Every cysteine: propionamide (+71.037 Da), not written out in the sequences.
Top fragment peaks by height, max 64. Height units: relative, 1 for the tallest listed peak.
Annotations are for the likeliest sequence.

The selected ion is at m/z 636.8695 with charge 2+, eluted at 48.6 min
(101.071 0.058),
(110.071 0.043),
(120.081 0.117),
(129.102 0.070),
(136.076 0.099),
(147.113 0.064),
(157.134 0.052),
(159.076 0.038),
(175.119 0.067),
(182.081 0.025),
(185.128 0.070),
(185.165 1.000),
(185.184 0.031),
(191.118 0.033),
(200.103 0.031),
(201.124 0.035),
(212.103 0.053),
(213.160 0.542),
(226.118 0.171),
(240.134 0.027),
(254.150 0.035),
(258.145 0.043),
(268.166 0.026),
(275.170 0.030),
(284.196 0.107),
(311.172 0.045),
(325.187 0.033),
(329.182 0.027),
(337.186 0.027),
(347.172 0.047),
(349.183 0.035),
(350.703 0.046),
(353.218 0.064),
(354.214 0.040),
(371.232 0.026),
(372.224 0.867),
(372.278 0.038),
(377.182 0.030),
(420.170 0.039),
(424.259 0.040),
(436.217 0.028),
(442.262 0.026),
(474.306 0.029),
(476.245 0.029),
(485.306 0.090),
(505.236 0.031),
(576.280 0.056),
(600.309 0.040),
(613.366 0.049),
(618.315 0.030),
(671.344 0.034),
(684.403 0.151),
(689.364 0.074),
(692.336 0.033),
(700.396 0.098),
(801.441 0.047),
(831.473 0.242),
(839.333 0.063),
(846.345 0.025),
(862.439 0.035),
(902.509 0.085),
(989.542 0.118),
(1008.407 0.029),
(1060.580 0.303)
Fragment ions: 147.113 = y(1) | 275.170 = y(2) | 372.224 = y(3) | 485.306 = y(4) | 613.366 = y(5) | 684.403 = y(6) | 831.473 = y(7) | 902.509 = y(8) | 989.542 = y(9) | 1060.580 = y(10) | 213.160 = b(2) | 284.196 = b(3) | 371.232 = b(4) | 442.262 = b(5) | 129.102 = y(1)-H2O | 258.145 = y(2)-NH3 | 354.214 = y(3)-H2O | 353.218 = b(4)-H2O | 424.259 = b(5)-H2O | 185.165 = a(2) | 157.134 = int(IA-CO) | 159.076 = int(AS) | 185.128 = int(IA) | 200.103 = int(AQ) | 226.118 = int(PQ) | 347.172 = int(FAQ) | 377.182 = int(ASAF) | 101.071 = imm. Q | 120.081 = imm. F
Ranked matches: {"VIASAFAQIPQK": "99%"}
Precursor mass error: +0.5 ppm
Bonds covered: 10 of 11
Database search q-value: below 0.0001
Stretches of unproven order: V1-I2
Likely co-fragmented peptide: STHEQDFYVTPETVVR (3+, m/z 636.64): 175.119 = y(1) | 474.306 = y(4) | 700.396 = y(6) | 801.441 = y(7) | 1008.407 = b(8)

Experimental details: Organism: Bos taurus. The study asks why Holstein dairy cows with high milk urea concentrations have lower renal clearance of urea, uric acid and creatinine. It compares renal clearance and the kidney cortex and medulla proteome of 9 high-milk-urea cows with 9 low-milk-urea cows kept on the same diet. Proteins were subjected to digestion with trypsin. The data come from Q Exactive HF.